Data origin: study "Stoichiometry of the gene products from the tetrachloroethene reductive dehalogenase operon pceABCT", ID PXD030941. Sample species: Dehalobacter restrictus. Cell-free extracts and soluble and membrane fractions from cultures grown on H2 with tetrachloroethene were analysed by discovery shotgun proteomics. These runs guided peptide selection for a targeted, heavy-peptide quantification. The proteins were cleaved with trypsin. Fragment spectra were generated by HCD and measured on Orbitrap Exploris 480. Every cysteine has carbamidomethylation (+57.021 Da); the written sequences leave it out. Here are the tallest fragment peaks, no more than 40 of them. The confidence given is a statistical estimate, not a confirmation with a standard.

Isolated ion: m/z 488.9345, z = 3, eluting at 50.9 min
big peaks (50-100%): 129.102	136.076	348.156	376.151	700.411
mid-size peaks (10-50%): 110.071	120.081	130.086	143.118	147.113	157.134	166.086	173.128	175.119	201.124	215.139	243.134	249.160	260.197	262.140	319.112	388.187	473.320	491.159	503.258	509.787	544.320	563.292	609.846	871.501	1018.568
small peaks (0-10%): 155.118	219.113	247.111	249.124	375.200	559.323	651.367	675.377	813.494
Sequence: VM[Oxidation]TVFGTRPEAIK
Reliability: 99%
Molecular formula: C65H109N17O19S
Calculated mass: 1463.7806 Da
Error: +0.7 ppm
Backbone bonds with an ion: 7 of 12
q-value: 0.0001
Assigned peaks: 348.16 (b3), 129.10 (y1-H2O), 147.11 (y1), 120.08 (imm(F)), 1018.57 (y9), 130.09 (y1-NH3), 609.85 (y11^2+), 260.20 (y2), 503.26 (b9^2+), 509.79 (y9^2+), 871.50 (y8), 559.32 (y10^2+), 219.11 (a2), 247.11 (b2)